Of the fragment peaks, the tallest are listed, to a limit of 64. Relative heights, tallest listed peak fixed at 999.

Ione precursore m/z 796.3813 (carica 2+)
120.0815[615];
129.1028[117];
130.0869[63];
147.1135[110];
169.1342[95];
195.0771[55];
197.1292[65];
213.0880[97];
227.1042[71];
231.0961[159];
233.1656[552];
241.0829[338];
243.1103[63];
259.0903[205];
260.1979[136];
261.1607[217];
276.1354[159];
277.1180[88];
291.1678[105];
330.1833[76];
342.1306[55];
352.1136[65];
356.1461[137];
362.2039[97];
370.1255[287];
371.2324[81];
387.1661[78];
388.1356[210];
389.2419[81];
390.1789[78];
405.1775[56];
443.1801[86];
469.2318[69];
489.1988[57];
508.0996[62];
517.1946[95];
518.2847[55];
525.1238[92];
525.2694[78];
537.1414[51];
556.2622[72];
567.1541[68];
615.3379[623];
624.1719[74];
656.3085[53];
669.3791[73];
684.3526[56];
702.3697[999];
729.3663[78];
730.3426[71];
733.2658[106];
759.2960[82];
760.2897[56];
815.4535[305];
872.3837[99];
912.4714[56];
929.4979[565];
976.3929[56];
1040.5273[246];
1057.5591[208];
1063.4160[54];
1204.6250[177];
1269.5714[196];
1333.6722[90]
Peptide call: EEEFQNISPEELK
Estimated confidence: high, 99%
Other candidates: none
Modifications: none | Molecular formula: C69H106N16O27 | Calculated monoisotopic mass: 1590.7413 Da | Precursor error: +4.2 ppm | Intensity explained: 71% | Protein match: Glia maturation factor gamma (GMFG, O60234) | Location: 46-58 | Protein's organism: Homo sapiens | Order taken from the database: none
Interpreted peaks:
ion	m/z
y1 +K	147.1135
y2 +L	260.1979
y3 +E	389.2419
y4 +E	518.2847
y5 +P	615.3379
y6 +S	702.3697
y7 +I	815.4535
y8 +N	929.4979
y9 +Q	1057.5591
y10 +F	1204.6250
y11 +E	1333.6722
b2 +EE	259.0903
b3 +E	388.1356
y1-H2O	129.1028
y1-NH3	130.0869
y3-H2O	371.2324
y6-H2O	684.3526
y8-NH3	912.4714
y9-NH3	1040.5273
b2-H2O	241.0829
b3-H2O	370.1255
b4-H2O	517.1946
b6-H2O	759.2960
b7-H2O	872.3837
a2	231.0961
int(PE)	227.1042
int(QN)	243.1103
int(FQ)	276.1354
int(EF)	277.1180
int(PEE)	356.1461
int(EFQ-H2O)	387.1661
int(FQN)	390.1789
int(EFQ)	405.1775
int(SPEE)	443.1801
int(PEEL)	469.2318
immonium F	120.0815

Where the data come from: The sample is from Homo sapiens. The experiment used HCD for fragmentation.